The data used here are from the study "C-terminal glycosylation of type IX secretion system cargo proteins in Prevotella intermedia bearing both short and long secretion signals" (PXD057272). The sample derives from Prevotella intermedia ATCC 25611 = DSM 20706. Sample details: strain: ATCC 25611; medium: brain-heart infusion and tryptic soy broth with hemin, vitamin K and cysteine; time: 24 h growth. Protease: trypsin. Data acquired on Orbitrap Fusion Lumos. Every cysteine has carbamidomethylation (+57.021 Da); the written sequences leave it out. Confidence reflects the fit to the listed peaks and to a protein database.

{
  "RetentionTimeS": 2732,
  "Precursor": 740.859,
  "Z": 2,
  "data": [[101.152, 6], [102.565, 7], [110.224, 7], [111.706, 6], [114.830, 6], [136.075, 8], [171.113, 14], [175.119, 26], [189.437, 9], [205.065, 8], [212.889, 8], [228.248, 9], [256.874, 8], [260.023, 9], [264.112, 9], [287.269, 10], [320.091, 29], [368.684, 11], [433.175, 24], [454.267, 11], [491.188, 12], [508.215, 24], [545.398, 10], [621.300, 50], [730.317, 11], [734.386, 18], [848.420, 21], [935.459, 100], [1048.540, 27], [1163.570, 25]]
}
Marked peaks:
  1048.540 y9
  175.119 y1
  1163.570 y10
  433.175 b3
  734.386 y6
  730.317 b6-17
Likeliest peptide: [+42.0106]-M[+15.9949]KDNLSRTSNTR
ID confidence: 90%
Lower-ranked matches: none close
Modified residues: acetylation on the N-terminus and oxidation on M1 | Theoretical neutral mass: 1479.7100 Da | Bond coverage: 4 of 11 | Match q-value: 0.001 | Protein: Uncharacterized protein (CUB97_11490, A0A2M8M441) | Organism: Prevotella intermedia | Neutral mass: 1479.703 Da